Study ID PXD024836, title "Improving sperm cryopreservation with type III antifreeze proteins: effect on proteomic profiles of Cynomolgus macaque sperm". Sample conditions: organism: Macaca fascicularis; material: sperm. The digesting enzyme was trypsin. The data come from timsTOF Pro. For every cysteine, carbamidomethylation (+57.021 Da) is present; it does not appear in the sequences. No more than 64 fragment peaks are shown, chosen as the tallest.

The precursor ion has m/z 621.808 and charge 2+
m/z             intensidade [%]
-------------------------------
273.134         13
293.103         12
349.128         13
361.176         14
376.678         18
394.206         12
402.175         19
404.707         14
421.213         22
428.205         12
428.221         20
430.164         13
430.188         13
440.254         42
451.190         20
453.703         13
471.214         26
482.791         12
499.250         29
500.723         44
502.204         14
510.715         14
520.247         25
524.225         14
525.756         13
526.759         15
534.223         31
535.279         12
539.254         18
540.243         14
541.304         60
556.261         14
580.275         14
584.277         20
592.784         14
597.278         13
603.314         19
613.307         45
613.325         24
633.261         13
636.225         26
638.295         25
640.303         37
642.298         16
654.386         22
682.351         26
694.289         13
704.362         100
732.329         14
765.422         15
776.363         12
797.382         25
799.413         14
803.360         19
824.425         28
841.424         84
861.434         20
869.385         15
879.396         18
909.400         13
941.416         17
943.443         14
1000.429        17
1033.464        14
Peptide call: SSNIHTYHVGK, 0.98
Mods: none | Formula: C54H83N17O17 | Calculated mass: 1241.6153 Da | Explained intensity: 32% | Precursor neutral mass: 1241.601 Da
Labelled peaks: 704.362 y_6 | 841.424 y_7 | 613.307 prec-NH3 2+ | 440.254 y_4 | 640.303 b_6 | 520.247 b_9 2+ | 421.213 y_7 2+ | 603.314 y_5 | 402.175 internal HTY | 803.360 b_7 | 539.254 b_5 | 540.243 b_10-NH3 2+